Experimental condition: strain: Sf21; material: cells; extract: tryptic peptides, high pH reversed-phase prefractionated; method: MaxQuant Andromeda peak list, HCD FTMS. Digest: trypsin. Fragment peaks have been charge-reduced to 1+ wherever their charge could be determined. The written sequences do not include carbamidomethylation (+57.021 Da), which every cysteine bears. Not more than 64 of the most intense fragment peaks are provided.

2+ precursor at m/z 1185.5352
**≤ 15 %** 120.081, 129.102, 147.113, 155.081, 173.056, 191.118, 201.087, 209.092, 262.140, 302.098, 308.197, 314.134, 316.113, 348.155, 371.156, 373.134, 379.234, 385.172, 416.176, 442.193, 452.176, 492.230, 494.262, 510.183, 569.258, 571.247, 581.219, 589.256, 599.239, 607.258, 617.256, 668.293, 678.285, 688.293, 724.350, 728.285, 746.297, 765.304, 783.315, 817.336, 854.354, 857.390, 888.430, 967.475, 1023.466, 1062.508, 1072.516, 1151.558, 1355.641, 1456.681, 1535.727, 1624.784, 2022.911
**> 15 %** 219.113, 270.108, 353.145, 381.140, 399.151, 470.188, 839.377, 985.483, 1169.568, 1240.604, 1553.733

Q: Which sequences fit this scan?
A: FAEPGDEAPTDAPSPPLADTEDK
Estimated confidence: very high, 99%

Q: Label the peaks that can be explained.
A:
immonium F 120.081
y_1-H2O 129.102
y_1 147.113
int. PG 155.081
int. GD 173.056
a_2 191.118
int. AE 201.087
b_2 219.113
y_2 262.140
int. PGD 270.108
int. GDE 302.098
int. PPL 308.197
int. PTD 314.134
int. DEA 316.113
b_3 348.155
int. DAPS 371.156
int. GDEA 373.134
int. PPLA 379.234
int. APTD 385.172
int. EPGD 399.151
int. PGDEA 470.188
y_4 492.230
int. PPLAD 494.262
int. PTDAPS 569.258
y_5 607.258
b_6 617.256
b_7-H2O 728.285
b_7 746.297
b_8 817.336
y_8 888.430
y_9-H2O 967.475
y_9 985.483
y_10 1072.516
y_11-H2O 1151.558
y_11 1169.568
y_12 1240.604
y_13 1355.641
y_14 1456.681
y_15-H2O 1535.727
y_15 1553.733
y_20 2022.911

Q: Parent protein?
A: SFRICE_015414 (SFRICE_015414, A0A2H1VVD7, Spodoptera frugiperda), residues 998 to 1020 (shared; other genes: 1).